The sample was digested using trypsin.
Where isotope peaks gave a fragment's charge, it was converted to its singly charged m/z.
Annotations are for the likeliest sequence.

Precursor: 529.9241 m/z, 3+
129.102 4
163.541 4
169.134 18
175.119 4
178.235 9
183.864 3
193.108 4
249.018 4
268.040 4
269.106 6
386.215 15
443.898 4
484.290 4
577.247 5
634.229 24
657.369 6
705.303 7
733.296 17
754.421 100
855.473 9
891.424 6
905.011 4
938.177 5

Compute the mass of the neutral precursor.
A neutral mass of 1586.750 Da follows from (m/z − 1.00728) × 3.

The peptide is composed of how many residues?
It has 13 residues.

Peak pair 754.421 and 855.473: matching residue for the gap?
They sit 101.052 apart, and that matches threonine (T) (residue mass 101.048).

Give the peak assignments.
754.421 is y6+; 634.229 is b5+; 733.296 is b6+; 855.473 is y7+; 705.303 is a6+; 657.369 is y5+; 269.106 is b2+; 175.119 is y1+

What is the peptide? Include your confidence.
  HMYSDVTPEQKPR: 0.99

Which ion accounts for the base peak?
The ion y6+ gives the peak at m/z 754.421; it corresponds to the last 6 residues (PEQKPR), charge 1+.

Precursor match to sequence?
Calculated m/z: 529.9243; error: -0.4 ppm.

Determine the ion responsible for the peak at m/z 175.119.
The peak at m/z 175.119 is y1+: the last residue (R), charge 1+.

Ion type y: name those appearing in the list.
y1, y5, y6 and y7.